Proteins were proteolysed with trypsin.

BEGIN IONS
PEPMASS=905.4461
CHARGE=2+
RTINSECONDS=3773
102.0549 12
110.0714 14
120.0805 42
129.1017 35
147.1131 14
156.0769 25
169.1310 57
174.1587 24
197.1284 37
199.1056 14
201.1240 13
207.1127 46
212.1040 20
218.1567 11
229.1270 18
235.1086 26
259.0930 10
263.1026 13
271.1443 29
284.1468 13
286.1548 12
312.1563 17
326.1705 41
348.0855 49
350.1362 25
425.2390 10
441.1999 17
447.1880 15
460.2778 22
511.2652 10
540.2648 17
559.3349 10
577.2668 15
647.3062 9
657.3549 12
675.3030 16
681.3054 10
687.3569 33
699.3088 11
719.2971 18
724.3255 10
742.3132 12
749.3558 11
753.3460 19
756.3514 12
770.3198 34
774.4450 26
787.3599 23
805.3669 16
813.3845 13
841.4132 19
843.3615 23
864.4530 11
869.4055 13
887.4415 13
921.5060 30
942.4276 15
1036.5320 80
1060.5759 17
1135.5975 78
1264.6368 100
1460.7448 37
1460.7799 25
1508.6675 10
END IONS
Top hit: SFDPVEVDFSQVIEAK
Certainty: 99%
Modified residues: none
Molecular formula: C82H124N18O28
Theoretical neutral mass: 1808.8832 Da
Bond coverage: 10 of 15
Neutral mass: 1808.878 Da
Fragment assignments:
Imm-E 102.0549
Imm-F 120.0805
y1-H2O 129.1017
y1 147.1131
y2-NH3 201.1240
a2 207.1127
b2 235.1086
internal-DPV 312.1563
internal-PVE 326.1705
b3 350.1362
internal-PVEV 425.2390
internal-DPVE 441.1999
b4 447.1880
y4 460.2778
internal-PVEVD 540.2648
a6 647.3062
b6 675.3030
b7-H2O 756.3514
y7 774.4450
y8 921.5060
y9 1036.5320
y10 1135.5975
y11 1264.6368
y13 1460.7799